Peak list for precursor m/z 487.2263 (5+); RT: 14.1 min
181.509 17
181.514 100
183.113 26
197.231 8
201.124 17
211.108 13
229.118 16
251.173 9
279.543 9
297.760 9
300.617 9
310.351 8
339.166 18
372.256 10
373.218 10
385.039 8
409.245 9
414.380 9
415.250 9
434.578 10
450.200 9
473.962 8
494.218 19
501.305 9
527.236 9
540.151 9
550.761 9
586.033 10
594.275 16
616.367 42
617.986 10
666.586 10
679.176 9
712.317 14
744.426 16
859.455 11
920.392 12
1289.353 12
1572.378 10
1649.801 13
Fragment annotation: y8^2 494.218, b4 527.236, y9^2 550.761, y10^2 594.275, b6 712.317
Candidates, best first: {"NHFQGQIEQYSIDYHSSHNK": 0.90}
Chemical formula: C106H150N32O35
Monoisotopic mass: 2431.0941 Da
Intensity explained: 11%
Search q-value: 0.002
Protein's organism: Chlamydomonas reinhardtii
Observed mass: 2431.095 Da
Order taken from the database: N1-Q4, G5-Q6, I7-Y10, D13-K20

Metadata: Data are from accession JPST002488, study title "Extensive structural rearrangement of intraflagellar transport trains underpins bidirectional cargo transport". This one is from Chlamydomonas reinhardtii. Recorded for this sample: strain: CC-4422 (dhc1b-3, mt+); genotype: dhc1b-3 temperature-sensitive dynein-2 heavy chain mutant; material: cilia; treatment: 34 °C for 10 hours, in situ DSSO cross-linking; medium: Tris-acetate-phosphate (TAP); extract: DSSO cross-linked peptides, size exclusion chromatography fraction; fraction: SEC A2. The protease used was trypsin. Instrument of acquisition: Orbitrap Eclipse.